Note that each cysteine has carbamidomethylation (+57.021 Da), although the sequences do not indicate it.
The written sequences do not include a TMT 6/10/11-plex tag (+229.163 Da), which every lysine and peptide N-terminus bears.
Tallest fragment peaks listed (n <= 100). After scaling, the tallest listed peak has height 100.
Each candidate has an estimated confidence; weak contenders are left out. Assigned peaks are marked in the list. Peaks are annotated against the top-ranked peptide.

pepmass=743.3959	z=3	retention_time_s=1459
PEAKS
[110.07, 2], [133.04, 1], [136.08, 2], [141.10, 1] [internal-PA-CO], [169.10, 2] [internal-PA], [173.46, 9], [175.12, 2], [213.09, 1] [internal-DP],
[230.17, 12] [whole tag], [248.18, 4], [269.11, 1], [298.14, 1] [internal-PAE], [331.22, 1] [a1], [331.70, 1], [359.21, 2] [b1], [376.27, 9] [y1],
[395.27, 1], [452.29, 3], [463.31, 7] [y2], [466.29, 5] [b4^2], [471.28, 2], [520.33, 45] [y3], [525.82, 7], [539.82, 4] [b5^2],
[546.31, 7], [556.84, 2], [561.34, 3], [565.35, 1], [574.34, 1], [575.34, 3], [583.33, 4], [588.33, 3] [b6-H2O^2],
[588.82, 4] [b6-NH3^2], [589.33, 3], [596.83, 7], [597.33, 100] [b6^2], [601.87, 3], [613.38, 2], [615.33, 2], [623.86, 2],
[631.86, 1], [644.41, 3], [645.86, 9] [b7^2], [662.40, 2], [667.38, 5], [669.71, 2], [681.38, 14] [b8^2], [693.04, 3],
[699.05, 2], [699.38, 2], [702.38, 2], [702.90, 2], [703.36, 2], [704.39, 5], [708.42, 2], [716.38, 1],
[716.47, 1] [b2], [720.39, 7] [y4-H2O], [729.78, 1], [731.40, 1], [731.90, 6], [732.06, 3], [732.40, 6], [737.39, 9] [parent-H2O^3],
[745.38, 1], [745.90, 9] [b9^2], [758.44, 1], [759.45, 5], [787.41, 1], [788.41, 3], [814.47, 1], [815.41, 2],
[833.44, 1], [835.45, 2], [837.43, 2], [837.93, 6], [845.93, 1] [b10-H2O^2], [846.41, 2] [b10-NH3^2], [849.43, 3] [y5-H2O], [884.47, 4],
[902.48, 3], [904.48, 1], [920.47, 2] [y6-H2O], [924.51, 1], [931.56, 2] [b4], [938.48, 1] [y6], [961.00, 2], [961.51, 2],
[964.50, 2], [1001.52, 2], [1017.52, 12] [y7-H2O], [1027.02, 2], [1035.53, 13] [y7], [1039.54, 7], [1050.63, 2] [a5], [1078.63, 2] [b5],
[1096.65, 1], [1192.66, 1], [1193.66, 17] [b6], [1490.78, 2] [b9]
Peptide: EKTNFDPAEW[Dioxidation]GSK - probable, 90%
Chemical formula: C91[13C]12H157N20[15N]3O31
Calculated monoisotopic mass: 2227.1729 Da
Error: -3.2 ppm
Share of listed intensity explained: 63%
Source protein: Sperm surface protein Sp17 (SPA17, Q15506)
Location: 51-63
Species: Homo sapiens
Neutral mass: 2227.166 Da

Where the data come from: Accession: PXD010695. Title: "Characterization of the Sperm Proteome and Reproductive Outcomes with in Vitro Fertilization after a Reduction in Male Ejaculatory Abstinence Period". The sample material stems from Homo sapiens. Experimental condition: material: sperm from semen; clinical group: normal. Protein digestion was performed with trypsin. The peptide ions were fragmented by HCD; the mass spectrometer was Orbitrap Fusion.